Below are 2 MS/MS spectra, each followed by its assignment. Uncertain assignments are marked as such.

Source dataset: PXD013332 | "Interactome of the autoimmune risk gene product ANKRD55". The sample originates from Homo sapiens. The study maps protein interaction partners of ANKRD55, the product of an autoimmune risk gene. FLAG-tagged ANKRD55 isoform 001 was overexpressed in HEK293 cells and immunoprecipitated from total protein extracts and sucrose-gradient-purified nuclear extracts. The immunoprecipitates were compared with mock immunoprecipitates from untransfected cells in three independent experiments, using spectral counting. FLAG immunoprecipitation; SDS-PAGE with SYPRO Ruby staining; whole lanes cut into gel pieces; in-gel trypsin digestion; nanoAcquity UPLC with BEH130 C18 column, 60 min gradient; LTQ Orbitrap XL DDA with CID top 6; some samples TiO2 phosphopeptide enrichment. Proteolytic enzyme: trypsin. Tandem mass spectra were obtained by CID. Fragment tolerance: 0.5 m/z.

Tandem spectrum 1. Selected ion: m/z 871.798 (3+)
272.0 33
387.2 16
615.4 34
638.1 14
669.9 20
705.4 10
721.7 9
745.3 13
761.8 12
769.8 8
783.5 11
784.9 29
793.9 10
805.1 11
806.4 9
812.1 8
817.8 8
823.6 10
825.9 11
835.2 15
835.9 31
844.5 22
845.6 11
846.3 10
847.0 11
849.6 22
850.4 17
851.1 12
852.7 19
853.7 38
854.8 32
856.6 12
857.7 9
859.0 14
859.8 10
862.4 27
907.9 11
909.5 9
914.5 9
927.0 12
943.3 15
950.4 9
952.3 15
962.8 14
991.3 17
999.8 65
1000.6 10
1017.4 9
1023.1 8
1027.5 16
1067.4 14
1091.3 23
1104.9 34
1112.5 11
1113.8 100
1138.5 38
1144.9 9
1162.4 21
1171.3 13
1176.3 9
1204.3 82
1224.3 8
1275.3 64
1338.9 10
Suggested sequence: unknown

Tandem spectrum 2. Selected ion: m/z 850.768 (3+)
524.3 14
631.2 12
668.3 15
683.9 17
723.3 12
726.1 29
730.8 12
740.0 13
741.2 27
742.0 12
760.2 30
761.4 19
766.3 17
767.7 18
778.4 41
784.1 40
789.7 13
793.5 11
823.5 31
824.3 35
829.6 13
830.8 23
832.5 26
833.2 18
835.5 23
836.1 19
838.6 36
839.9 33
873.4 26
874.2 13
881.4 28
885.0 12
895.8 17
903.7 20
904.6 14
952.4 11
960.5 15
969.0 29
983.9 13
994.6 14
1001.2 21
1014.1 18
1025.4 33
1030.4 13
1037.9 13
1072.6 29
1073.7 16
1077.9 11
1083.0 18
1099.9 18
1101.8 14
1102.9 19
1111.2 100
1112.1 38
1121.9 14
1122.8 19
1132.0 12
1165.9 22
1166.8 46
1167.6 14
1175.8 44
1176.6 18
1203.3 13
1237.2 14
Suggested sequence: SLEGDLEDLKDQIAQLEASLAAAK and a sodium ion in place of a proton (+21.982 Da), position not fixed by the fragments [0.90]
Ion assignments:
- y(21)++, 1111.2
- b(22)++ or y(22)-H2O++, 1166.8
- y(22)++, 1175.8
- y(22)+++, 784.1
- b(15)++, 839.9
- y(8), 760.2
- y(11), 1072.6
- y(9), 873.4
- y(16)++, 835.5
- y(19)++, 1014.1
- b(16)++, 895.8
- b(7) or b(14)-H2O++, 766.3
- y(11) isotope, 1073.7
- b(17)++, 960.5
- y(9) isotope, 874.2
- b(13)++, 740.0
- y(7), 631.2